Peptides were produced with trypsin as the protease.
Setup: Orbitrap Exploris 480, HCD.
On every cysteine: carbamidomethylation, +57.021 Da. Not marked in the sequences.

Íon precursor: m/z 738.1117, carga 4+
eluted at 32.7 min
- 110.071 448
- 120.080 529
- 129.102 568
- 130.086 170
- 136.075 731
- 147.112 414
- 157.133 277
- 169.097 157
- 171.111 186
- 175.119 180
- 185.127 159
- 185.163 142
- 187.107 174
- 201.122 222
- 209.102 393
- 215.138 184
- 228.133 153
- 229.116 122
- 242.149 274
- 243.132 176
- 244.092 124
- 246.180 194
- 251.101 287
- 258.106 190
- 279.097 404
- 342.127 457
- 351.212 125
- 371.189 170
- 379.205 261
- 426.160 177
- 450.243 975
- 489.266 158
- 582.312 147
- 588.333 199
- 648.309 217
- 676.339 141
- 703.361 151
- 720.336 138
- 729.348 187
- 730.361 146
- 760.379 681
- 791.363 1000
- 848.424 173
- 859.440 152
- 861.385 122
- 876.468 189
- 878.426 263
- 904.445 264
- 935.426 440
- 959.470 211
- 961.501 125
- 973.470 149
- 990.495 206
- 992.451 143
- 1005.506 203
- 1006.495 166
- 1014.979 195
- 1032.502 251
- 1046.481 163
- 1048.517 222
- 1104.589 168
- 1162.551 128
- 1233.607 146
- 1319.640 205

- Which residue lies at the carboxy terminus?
  That is lysine (K).

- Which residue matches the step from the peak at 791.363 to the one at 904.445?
  The gap comes to 113.082. The residue that fits is leucine or isoleucine (L/I), residue mass 113.084.

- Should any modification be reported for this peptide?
  None.

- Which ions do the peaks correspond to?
  Imm-H = 110.071 | y1-18 = 129.102 | y1-17 = 130.086 | Imm-Y = 136.075 | y1 = 147.112 | int IA-28 = 157.133 | int AP = 169.097 | int GI = 171.111 | int IA = 185.127 | int DI-28 = 201.122 | b2 = 209.102 | int LN = 228.133 | int DI = 229.116 | int IQ = 242.149 | int NE = 244.092 | y2 = 246.180 | int PED = 342.127 | a4 = 351.212 | int VGDV = 371.189 | b4 = 379.205 | b5 = 450.243 | y4 = 489.266 | y5 = 588.333 | b7 = 676.339 | y6 = 703.361 | y14-17^2 = 720.336 | y7 = 760.379 | b8 = 791.363 | y8 = 859.440 | b9 = 904.445 | y18^2 = 959.470 | y19-17^2 = 1014.979 | b10 = 1032.502 | y13 = 1319.640

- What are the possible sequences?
  HAGIAPEDIQYLNAHGTSTNVGDVNEVK - very strong, 99%

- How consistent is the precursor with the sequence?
  The theoretical value, m/z 738.1139, yields a relative error of -3.0 ppm.

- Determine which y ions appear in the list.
  y1, y2, y4, y5, y6, y7, y8, y13 and y18.

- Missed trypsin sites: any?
  No missed sites.

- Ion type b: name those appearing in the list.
  b2, b4, b5, b7, b8, b9 and b10.